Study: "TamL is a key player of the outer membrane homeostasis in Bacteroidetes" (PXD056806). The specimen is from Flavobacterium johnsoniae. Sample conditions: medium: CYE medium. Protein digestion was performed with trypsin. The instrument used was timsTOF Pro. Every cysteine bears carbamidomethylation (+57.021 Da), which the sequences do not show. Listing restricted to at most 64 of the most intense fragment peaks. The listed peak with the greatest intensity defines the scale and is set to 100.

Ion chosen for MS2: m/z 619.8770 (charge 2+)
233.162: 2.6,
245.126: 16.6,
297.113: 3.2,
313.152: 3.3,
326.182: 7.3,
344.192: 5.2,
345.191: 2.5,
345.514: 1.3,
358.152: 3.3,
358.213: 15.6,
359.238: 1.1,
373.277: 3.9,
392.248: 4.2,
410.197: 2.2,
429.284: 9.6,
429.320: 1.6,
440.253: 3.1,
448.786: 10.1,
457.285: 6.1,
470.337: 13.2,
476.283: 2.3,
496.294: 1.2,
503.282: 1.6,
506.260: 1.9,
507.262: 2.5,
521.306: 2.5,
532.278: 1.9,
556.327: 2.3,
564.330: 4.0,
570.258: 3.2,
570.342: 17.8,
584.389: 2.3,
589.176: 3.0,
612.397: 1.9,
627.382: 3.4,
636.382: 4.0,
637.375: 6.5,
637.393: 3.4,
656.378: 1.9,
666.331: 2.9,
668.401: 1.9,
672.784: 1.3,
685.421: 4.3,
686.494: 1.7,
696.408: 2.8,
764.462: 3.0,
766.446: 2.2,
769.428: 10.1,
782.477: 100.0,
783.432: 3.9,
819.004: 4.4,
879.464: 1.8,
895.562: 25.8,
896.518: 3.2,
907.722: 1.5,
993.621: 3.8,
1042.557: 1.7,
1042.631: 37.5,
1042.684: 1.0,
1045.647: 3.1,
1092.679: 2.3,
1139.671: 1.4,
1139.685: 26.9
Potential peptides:
* VPFLPTNPILK (99%)
Elemental formula: C61H99N13O14 | Monoisotopic mass: 1237.7434 Da | Precursor error: -3.2 ppm | Intensity explained: 69% | From protein: Glycine dehydrogenase (decarboxylating) (gcvP, A5FMT0) | Species: Flavobacterium johnsoniae | Termini: one end was not made by the enzyme | Order taken from the database: T6-N7, I9-K11
What each peak is:
233.162: 2.6 (?),
245.126: 16.6 (?),
297.113: 3.2 (?),
313.152: 3.3 (int PTN),
326.182: 7.3 (b3-H2O),
344.192: 5.2 (b3),
345.191: 2.5 (?),
345.514: 1.3 (?),
358.152: 3.3 (?),
358.213: 15.6 (int PFL),
359.238: 1.1 (?),
373.277: 3.9 (y3),
392.248: 4.2 (?),
410.197: 2.2 (?),
429.284: 9.6 (a4),
429.320: 1.6 (?),
440.253: 3.1 (?),
448.786: 10.1 (?),
457.285: 6.1 (b4),
470.337: 13.2 (y4),
476.283: 2.3 (?),
496.294: 1.2 (?),
503.282: 1.6 (?),
506.260: 1.9 (?),
507.262: 2.5 (?),
521.306: 2.5 (?),
532.278: 1.9 (?),
556.327: 2.3 (?),
564.330: 4.0 (?),
570.258: 3.2 (?),
570.342: 17.8 (y10^2),
584.389: 2.3 (?),
589.176: 3.0 (?),
612.397: 1.9 (?),
627.382: 3.4 (?),
636.382: 4.0 (?),
637.375: 6.5 (b6-H2O),
637.393: 3.4 (?),
656.378: 1.9 (?),
666.331: 2.9 (?),
668.401: 1.9 (y6-NH3),
672.784: 1.3 (?),
685.421: 4.3 (y6),
686.494: 1.7 (?),
696.408: 2.8 (?),
764.462: 3.0 (y7-H2O),
766.446: 2.2 (?),
769.428: 10.1 (b7),
782.477: 100.0 (y7),
783.432: 3.9 (?),
819.004: 4.4 (?),
879.464: 1.8 (?),
895.562: 25.8 (y8),
896.518: 3.2 (?),
907.722: 1.5 (?),
993.621: 3.8 (?),
1042.557: 1.7 (?),
1042.631: 37.5 (y9),
1042.684: 1.0 (?),
1045.647: 3.1 (?),
1092.679: 2.3 (?),
1139.671: 1.4 (?),
1139.685: 26.9 (y10)